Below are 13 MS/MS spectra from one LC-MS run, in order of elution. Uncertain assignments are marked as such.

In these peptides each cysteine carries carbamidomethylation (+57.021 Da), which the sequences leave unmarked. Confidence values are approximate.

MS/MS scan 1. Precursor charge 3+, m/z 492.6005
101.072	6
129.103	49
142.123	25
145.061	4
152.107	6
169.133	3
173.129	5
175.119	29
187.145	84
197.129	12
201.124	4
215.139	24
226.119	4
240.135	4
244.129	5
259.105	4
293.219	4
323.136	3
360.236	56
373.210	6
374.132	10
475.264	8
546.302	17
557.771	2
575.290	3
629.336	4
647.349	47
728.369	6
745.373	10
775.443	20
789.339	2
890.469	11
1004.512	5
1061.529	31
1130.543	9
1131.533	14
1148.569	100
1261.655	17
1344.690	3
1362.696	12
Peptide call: ITISGNDKTADGKR
How sure: firm, 99%
Error: +3.9 ppm
Observed mass: 1474.780 Da
Fragment assignments: 145.061 is SG internal | 173.129 is IS-CO internal | 175.119 is y1 | 187.145 is a2 | 197.129 is b2-H2O | 201.124 is IS internal | 215.139 is b2 | 244.129 is DK internal | 259.105 is SGN internal | 360.236 is y3 | 374.132 is SGND internal | 475.264 is y4 | 546.302 is y5 | 629.336 is y6-H2O | 647.349 is y6 | 775.443 is y7 | 890.469 is y8 | 1004.512 is y9 | 1061.529 is y10 | 1131.533 is y11-NH3 | 1148.569 is y11 | 1261.655 is y12 | 1344.690 is y13-H2O | 1362.696 is y13

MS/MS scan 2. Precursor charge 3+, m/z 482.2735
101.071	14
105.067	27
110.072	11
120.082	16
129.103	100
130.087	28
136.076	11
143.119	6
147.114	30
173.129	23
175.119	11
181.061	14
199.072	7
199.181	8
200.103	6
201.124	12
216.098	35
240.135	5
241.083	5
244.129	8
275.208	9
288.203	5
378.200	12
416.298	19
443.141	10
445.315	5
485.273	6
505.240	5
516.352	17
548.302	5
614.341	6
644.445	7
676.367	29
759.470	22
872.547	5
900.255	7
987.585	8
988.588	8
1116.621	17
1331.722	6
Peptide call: ISQEDIDKAGLKK
How sure: firm, 99%
Error: +3.7 ppm
Observed mass: 1443.799 Da
Fragment assignments: 101.071 is imm(Q) | 129.103 is y1-H2O | 130.087 is y1-NH3 | 147.114 is y1 | 173.129 is a2 | 201.124 is b2 | 275.208 is y2 | 445.315 is y4 | 516.352 is y5 | 614.341 is y11-NH3^2 | 644.445 is y6 | 759.470 is y7 | 987.585 is y9 | 988.588 is y9 isotope | 1116.621 is y10 | 1331.722 is y12

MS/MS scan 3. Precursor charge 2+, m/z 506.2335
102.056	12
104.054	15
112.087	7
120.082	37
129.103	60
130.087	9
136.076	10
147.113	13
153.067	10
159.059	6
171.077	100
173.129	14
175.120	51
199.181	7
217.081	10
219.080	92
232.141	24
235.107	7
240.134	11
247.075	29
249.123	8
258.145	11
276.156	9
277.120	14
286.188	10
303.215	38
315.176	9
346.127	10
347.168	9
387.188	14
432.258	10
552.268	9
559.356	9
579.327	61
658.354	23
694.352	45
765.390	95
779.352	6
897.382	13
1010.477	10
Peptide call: DMADFEKR
How sure: firm, 99%
Error: +3.3 ppm
Observed mass: 1010.452 Da
Fragment assignments: 102.056 is imm(E) | 104.054 is imm(M) | 112.087 is imm(R-NH3) | 120.082 is imm(F) | 175.120 is y1 | 219.080 is a2 | 240.134 is EK-H2O internal | 247.075 is b2 | 249.123 is FE-CO internal | 258.145 is EK internal | 277.120 is FE internal | 286.188 is y2-NH3 | 303.215 is y2 | 432.258 is y3 | 579.327 is y4 | 694.352 is y5 | 765.390 is y6

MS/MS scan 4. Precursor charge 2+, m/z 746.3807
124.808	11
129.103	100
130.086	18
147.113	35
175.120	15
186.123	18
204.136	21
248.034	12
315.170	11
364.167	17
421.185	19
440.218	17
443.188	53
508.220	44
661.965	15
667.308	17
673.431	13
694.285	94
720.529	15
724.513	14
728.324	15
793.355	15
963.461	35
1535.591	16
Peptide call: KGETLGLVGESGCGK
How sure: firm, 98%
Error: +4.7 ppm
Observed mass: 1490.747 Da
Fragment assignments: 129.103 is y1-H2O | 130.086 is y1-NH3 | 147.113 is y1 | 186.123 is b2 | 204.136 is y2 | 315.170 is b3 | 364.167 is y3 | 421.185 is y4 | 508.220 is y5 | 694.285 is y7 | 793.355 is y8 | 963.461 is y10

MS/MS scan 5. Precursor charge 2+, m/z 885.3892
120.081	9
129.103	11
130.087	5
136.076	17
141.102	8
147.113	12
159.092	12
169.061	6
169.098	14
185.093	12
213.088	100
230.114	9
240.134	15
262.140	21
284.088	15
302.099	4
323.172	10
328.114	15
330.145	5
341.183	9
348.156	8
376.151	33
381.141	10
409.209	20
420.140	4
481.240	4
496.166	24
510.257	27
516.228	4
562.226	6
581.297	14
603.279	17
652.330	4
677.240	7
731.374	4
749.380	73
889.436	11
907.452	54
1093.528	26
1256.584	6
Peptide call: EGDPDYWGTPAATFDK
How sure: firm, 99%
Error: +3.3 ppm
Observed mass: 1768.764 Da
Fragment assignments: 120.081 is imm(F) | 129.103 is y1-H2O | 130.087 is y1-NH3 | 136.076 is imm(Y) | 141.102 is PA-CO internal | 147.113 is y1 | 159.092 is imm(W) | 169.061 is b2-H2O | 169.098 is PA internal | 185.093 is DP-CO internal | 213.088 is DP internal | 240.134 is PAA internal | 262.140 is y2 | 284.088 is b3-H2O | 302.099 is b3 | 328.114 is DPD internal | 341.183 is TPAA internal | 376.151 is PDY internal | 381.141 is b4-H2O | 409.209 is y3 | 496.166 is b5-H2O | 510.257 is y4 | 562.226 is PDYW internal | 581.297 is y5 | 603.279 is PAATFD internal | 652.330 is y6 | 677.240 is b6 | 731.374 is y7-H2O | 749.380 is y7 | 889.436 is y9-H2O | 907.452 is y9 | 1093.528 is y10 | 1256.584 is y11

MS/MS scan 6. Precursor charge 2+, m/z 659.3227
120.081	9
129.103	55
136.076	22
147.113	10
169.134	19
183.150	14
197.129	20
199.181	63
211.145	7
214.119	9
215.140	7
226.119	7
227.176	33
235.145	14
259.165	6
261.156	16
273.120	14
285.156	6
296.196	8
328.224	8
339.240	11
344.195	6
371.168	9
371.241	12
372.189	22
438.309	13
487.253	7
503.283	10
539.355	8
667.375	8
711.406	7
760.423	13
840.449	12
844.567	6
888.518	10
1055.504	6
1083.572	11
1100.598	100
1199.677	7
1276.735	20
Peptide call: VYNSAFMNMLK
How sure: tentative, 60%
Observed mass: 1316.631 Da
Fragment assignments: 120.081 is imm(F) | 129.103 is y1-H2O | 136.076 is imm(Y) | 147.113 is y1 | 235.145 is a2 | 1055.504 is y9
Probable second peptide in the scan: LLTPLKVPVVSANVVPDKGSILENK [z=4] - 227.176 is b2 | 261.156 is y2 | 328.224 is b3 | 503.283 is y4 | 760.423 is y7 | 888.518 is y8 | 1100.598 is y10

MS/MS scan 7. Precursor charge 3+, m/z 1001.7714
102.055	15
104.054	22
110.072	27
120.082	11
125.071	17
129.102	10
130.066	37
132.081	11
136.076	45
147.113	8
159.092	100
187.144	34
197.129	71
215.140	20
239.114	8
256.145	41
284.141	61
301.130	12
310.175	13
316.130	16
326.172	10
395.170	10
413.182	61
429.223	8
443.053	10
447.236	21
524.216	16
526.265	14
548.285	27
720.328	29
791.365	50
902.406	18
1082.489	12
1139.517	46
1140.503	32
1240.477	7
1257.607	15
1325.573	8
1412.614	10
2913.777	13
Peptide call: LTEPWELCTTMNDSWGYQAGDTHYK
How sure: good, 90%
Error: +2.4 ppm
Observed mass: 3002.292 Da
Fragment assignments: 102.055 is imm(E) | 104.054 is imm(M) | 110.072 is imm(H) | 129.102 is y1-H2O | 136.076 is imm(Y) | 147.113 is y1 | 159.092 is imm(W) | 187.144 is a2 | 197.129 is b2-H2O | 215.140 is b2 | 239.114 is TH internal | 256.145 is PW-CO internal | 284.141 is PW internal | 301.130 is HY internal | 310.175 is y2 | 316.130 is WE internal | 326.172 is b3-H2O | 395.170 is EPW-H2O internal | 413.182 is EPW internal | 429.223 is y3-H2O | 447.236 is y3 | 526.265 is PWEL internal | 548.285 is y4 | 720.328 is y6 | 791.365 is y7 | 902.406 is y8-NH3 | 1082.489 is y9 | 1139.517 is y10 | 1325.573 is y11 | 1412.614 is y12

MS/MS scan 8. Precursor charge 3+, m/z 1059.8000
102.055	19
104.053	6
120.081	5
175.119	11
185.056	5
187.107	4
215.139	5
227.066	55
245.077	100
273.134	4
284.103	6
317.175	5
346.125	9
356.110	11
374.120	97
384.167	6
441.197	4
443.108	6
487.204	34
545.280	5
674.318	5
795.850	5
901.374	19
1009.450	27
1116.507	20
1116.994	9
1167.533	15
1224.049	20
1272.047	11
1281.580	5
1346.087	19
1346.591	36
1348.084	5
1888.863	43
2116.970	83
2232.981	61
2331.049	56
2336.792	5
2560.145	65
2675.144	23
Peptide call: [Acetyl]-SDEIMNDVDVEANIQENMREEEQGAGGR
How sure: good, 90%
Error: +5.0 ppm
Observed mass: 3176.378 Da
Fragment assignments: 102.055 is a1 | 104.053 is imm(M) | 175.119 is y1 | 227.066 is b2-H2O | 245.077 is b2 | 346.125 is a3 | 356.110 is b3-H2O | 374.120 is b3 | 487.204 is b4 | 545.280 is y6 | 674.318 is y7 | 795.850 is y14^2 | 1009.450 is y18^2 | 1116.507 is y20^2 | 1272.047 is y23-NH3^2 | 1346.087 is y24^2 | 1346.591 is y24^2 isotope | 1888.863 is y17 | 2116.970 is y19 | 2331.049 is y21 | 2560.145 is y23

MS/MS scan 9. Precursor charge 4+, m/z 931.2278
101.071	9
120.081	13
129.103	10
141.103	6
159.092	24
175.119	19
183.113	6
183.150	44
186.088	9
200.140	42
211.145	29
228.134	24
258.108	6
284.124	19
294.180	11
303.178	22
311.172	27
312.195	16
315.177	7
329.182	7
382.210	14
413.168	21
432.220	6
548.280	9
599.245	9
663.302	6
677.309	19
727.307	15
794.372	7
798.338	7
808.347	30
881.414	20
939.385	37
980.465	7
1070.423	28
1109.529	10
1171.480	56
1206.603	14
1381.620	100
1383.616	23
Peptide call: AFADAVNKIEGFSVELKAPADTPLQEVFADSQASR
How sure: tentative, 60%
Observed mass: 3720.882 Da
Fragment assignments: 101.071 is imm(Q) | 120.081 is imm(F) | 175.119 is y1 | 315.177 is y3-H2O | 548.280 is y5 | 663.302 is y6 | 881.414 is y8 | 980.465 is y9 | 1109.529 is y10

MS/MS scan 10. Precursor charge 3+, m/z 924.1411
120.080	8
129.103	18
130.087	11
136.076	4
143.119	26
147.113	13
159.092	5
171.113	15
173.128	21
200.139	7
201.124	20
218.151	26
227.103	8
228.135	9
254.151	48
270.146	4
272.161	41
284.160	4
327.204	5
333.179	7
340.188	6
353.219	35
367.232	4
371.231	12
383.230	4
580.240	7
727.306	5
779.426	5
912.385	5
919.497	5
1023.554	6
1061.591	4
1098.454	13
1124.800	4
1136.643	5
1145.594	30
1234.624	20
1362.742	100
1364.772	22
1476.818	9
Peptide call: SLTSLIFPATISNITIGENAFSGCEK
How sure: tentative, 60%
Observed mass: 2769.401 Da
Fragment assignments: 120.080 is imm(F) | 129.103 is y1-H2O | 130.087 is y1-NH3 | 147.113 is y1 | 173.128 is a2 | 201.124 is b2 | 284.160 is b3-H2O | 580.240 is y5 | 727.306 is y6 | 912.385 is y8 | 1098.454 is y10

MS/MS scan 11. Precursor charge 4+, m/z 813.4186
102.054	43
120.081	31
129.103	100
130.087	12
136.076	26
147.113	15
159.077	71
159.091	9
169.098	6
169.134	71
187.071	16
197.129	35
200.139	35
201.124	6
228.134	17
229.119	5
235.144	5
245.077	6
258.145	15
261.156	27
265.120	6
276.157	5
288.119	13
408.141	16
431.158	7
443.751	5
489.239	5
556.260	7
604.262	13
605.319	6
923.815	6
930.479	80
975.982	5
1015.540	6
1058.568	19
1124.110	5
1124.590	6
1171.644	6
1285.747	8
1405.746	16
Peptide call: TGEPVYEDIAKVWDEISFIKPVETEVEK
How sure: good, 90%
Error: +3.7 ppm
Observed mass: 3249.645 Da
Fragment assignments: 102.054 is imm(E) | 120.081 is imm(F) | 129.103 is y1-H2O | 130.087 is y1-NH3 | 136.076 is imm(Y) | 147.113 is y1 | 159.077 is b2 | 159.091 is imm(W) | 169.134 is PV-CO internal | 187.071 is GE internal | 197.129 is PV internal | 200.139 is AK internal | 201.124 is IS internal | 229.119 is DI internal | 245.077 is ED internal | 258.145 is y2-H2O | 276.157 is y2 | 288.119 is b3 | 408.141 is YED internal | 431.158 is WDE internal | 489.239 is EPVY internal | 556.260 is PVETE internal | 604.262 is PVYED internal | 605.319 is y5 | 930.479 is y8 | 1015.540 is y17-H2O^2 | 1058.568 is y9 | 1124.110 is y19^2 | 1171.644 is y10 | 1405.746 is y12

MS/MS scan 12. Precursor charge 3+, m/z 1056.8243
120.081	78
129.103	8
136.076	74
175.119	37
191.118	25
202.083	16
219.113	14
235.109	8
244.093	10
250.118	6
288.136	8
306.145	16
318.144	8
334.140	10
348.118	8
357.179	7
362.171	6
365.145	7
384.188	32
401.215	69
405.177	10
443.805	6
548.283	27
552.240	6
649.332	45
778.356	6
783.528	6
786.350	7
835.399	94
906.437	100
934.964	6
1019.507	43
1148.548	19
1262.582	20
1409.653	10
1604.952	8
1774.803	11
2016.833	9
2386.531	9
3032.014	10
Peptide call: AFSYTAYYDSIISNYFNELAGETFPER
How sure: good, 90%
Error: +3.5 ppm
Observed mass: 3167.451 Da
Fragment assignments: 120.081 is imm(F) | 136.076 is imm(Y) | 175.119 is y1 | 191.118 is a2 | 202.083 is SN internal | 219.113 is b2 | 235.109 is FS internal | 244.093 is NE internal | 288.136 is b3-H2O | 306.145 is b3 | 357.179 is NEL internal | 365.145 is SNY internal | 384.188 is y3-NH3 | 401.215 is y3 | 548.283 is y4 | 552.240 is b5-H2O | 649.332 is y5 | 778.356 is y13-NH3^2 | 786.350 is b7-H2O | 835.399 is y7 | 906.437 is y8 | 1019.507 is y9 | 1148.548 is y10 | 1262.582 is y11 | 1409.653 is y12

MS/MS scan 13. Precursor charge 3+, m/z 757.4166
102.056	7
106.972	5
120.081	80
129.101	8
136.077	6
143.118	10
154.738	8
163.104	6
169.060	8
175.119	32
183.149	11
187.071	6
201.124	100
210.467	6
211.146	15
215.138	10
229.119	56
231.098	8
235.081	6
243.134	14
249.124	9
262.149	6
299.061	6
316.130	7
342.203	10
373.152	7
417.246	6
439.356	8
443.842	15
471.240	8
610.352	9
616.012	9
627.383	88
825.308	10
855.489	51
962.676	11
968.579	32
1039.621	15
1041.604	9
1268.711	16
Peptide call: DIIEFANTVDLALVEPLLER
How sure: good, 90%
Error: +3.3 ppm
Observed mass: 2269.228 Da
Fragment assignments: 102.056 is imm(E) | 120.081 is imm(F) | 175.119 is y1 | 183.149 is PL-CO internal | 201.124 is a2 | 211.146 is PL internal | 215.138 is IE-CO internal | 229.119 is b2 | 243.134 is IE internal | 342.203 is b3 | 417.246 is y3 | 610.352 is y5-NH3 | 627.383 is y5 | 855.489 is y7 | 968.579 is y8 | 1039.621 is y9

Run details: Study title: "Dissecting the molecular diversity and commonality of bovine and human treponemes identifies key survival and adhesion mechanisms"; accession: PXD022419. Sample details: material: cell pellet. The protease used was trypsin. Instrument | Q Exactive.